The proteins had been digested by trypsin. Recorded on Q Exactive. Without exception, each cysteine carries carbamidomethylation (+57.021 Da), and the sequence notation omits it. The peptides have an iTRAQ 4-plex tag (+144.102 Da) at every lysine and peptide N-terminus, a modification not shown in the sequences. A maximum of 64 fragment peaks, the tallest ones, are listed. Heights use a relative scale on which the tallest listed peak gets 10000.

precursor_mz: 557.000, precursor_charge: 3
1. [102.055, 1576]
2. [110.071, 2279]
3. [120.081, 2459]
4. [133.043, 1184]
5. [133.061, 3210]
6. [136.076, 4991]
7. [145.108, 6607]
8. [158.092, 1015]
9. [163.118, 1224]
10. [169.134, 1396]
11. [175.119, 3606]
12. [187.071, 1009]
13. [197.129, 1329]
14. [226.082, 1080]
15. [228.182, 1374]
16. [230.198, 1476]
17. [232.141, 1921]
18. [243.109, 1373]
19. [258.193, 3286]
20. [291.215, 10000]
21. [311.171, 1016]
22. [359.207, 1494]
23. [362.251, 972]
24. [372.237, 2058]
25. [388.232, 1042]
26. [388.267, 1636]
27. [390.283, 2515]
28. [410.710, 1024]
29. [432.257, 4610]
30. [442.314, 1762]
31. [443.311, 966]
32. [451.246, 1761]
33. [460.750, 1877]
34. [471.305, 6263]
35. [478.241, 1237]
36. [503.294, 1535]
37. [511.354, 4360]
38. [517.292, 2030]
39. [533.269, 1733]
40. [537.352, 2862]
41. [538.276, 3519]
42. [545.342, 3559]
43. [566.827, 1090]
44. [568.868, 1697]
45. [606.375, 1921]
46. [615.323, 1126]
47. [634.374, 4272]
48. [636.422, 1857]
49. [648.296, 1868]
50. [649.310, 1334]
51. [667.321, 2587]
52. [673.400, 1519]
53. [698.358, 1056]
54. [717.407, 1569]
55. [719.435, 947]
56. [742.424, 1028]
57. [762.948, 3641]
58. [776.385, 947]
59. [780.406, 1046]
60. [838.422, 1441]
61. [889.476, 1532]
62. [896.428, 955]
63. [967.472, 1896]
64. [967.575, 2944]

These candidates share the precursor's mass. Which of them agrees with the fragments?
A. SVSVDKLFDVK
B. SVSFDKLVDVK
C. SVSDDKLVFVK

Answer C: SVSDDKLVFVK. b and y ions matched to peaks: 4 for A, 4 for B and 13 for C.

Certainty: very strong
Explained peaks:
F immonium	120.081
cleaved tag	145.108
b1	232.141
y1	291.215
y2	390.283
b6++	460.750
y6++	511.354
b7++	517.292
b4	533.269
y3	537.352
b8++	566.827
y7++	568.868
y4	636.422
b5	648.296
y10++	719.435